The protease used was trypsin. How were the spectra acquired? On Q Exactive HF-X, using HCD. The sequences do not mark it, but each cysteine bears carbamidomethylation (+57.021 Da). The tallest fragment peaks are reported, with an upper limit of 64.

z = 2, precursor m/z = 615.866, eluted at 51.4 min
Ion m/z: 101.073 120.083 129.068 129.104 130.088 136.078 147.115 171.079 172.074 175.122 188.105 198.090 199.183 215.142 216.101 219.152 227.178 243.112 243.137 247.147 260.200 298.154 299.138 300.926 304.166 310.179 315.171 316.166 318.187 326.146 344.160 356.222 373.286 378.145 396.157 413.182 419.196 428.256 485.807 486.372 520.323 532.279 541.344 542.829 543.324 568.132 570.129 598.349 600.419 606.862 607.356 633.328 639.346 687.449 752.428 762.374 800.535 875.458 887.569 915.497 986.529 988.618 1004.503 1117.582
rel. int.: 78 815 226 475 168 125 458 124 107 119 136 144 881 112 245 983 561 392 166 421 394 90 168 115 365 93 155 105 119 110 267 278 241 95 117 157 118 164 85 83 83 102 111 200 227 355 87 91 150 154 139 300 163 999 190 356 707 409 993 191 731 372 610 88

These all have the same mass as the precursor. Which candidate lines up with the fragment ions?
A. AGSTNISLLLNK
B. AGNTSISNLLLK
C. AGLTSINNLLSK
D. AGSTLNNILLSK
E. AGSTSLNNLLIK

B

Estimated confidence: 0.99
Ions assigned:
mz,ion
101.07,a2
129.07,b2
129.10,y1-H2O
130.09,y1-NH3
147.12,y1
243.11,b3
260.20,y2
315.17,ISN internal
316.17,a4
344.16,b4
373.29,y3
413.18,b5-H2O
428.26,ISNL internal
485.81,y9-H2O^2
486.37,y4
542.83,y10-H2O^2
543.32,y10-NH3^2
600.42,y5
606.86,prec-H2O^2
607.36,prec-NH3^2
687.45,y6
800.54,y7
887.57,y8
988.62,y9
Apparently also in the isolation window: LLELETLDER [z=2] - y1 175.12, b2 227.18, y2 304.17, b3 356.22, y3 419.20, y4 532.28, b5 598.35, y5 633.33, y6 762.37, y7 875.46, y8 1004.50, y9 1117.58